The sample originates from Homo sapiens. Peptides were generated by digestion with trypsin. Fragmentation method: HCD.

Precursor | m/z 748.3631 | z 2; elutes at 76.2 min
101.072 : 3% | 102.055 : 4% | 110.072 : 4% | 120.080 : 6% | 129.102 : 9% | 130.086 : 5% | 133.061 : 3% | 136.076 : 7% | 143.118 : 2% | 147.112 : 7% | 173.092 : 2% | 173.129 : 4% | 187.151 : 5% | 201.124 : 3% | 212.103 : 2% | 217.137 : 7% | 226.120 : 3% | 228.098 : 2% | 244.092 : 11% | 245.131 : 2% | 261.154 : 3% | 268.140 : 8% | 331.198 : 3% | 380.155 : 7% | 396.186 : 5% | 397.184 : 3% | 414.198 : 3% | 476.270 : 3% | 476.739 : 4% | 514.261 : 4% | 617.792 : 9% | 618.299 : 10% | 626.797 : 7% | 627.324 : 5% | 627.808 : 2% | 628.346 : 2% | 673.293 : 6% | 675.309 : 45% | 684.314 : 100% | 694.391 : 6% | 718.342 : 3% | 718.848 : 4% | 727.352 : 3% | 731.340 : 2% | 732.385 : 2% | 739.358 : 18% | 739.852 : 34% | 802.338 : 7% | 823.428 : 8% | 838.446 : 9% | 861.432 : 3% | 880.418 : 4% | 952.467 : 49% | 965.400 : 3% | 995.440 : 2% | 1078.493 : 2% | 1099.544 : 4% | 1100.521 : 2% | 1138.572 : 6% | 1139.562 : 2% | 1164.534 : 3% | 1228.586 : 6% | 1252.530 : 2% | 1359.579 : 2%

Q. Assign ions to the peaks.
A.
m/z 147.112: y_1
m/z 694.391: y_5
m/z 823.428: y_6
m/z 952.467: y_7
m/z 476.739: y_7²⁺
m/z 1099.544: y_8
m/z 1228.586: y_9
m/z 268.140: b_2
m/z 397.184: b_3
m/z 673.293: b_5
m/z 802.338: b_6
m/z 965.400: b_7
m/z 1078.493: b_8
m/z 617.792: b_9²⁺
m/z 675.309: b_10²⁺
m/z 129.102: y_1-H2O
m/z 130.086: y_1-NH3
m/z 380.155: b_3-NH3
m/z 739.358: p-H2O²⁺
m/z 739.852: p-NH3²⁺
m/z 101.072: immonium Q
m/z 102.055: immonium E
m/z 120.080: immonium F
m/z 136.076: immonium Y
m/z 618.299: b_9²⁺ iso1

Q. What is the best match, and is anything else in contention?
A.
#1 (pyro)-QREFEEYIRDK [confident]

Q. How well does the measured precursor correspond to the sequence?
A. Referenced to the computed m/z of 748.3624, the error is +0.9 ppm.